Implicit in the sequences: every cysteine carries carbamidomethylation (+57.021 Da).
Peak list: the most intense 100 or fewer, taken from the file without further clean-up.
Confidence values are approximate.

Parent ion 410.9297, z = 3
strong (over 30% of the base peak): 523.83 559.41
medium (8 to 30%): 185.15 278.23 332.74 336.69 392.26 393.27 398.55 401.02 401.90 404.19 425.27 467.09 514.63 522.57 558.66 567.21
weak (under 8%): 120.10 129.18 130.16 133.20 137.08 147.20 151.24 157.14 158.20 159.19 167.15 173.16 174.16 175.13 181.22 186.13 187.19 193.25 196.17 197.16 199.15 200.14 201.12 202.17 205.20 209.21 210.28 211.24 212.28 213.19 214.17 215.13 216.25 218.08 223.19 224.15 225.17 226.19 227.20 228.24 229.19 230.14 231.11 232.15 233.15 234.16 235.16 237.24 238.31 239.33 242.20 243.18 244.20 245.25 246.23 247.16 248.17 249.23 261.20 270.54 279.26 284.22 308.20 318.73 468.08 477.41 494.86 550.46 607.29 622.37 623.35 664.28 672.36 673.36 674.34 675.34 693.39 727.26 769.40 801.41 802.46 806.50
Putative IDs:
- LALK(+4)EDK(+4)FPR(+6): 99%
Modifications: a SILAC label on K4, a SILAC label on K7 and a heavy SILAC label on R10
Elemental formula: C50[13C]6H85[2H]8N15O15
Theoretical neutral mass: 1229.7679 Da
Mass error: -0.5 ppm
Explained intensity: 59%
From protein: Myb-binding protein 1A (MYBBP1A, Q9BQG0)
Protein positions: 274-283
Organism: Homo sapiens
Measured neutral mass: 1229.767 Da
Stretches of unproven order: L1-A2
Fragment assignments: 523.83 y_8^2, 559.41 b_5 or y_9^2, 336.69 y_5^2, 401.02 y_6^2, 425.27 y_3, 392.26 y_6-H2O^2, 404.19 b_7^2, 278.23 y_2, 185.15 b_2, 467.09 y_7^2, 550.46 y_9-H2O^2, 261.20 y_2-NH3, 157.14 a_2, 477.41 b_8^2, 213.19 y_3^2, 674.34 b_6, 801.41 y_6, 181.22 y_1, 675.34 b_6 M+1, 802.46 y_6 M+1

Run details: Sample source (organism): Homo sapiens. SILAC-labelled 293T cells transfected with tagged constructs; streptavidin affinity purification; pooled samples on SDS-PAGE, in-gel trypsin digestion; nanoLC C18 reversed phase, Orbitrap Velos Pro, data-dependent Top20 CID. Sample details: strain: 293T; material: cell lysate; extract: streptavidin affinity purification. The digest was prepared with trypsin. Run on LTQ Orbitrap Velos. Fragment masses are of low resolution, good to about 0.5 m/z.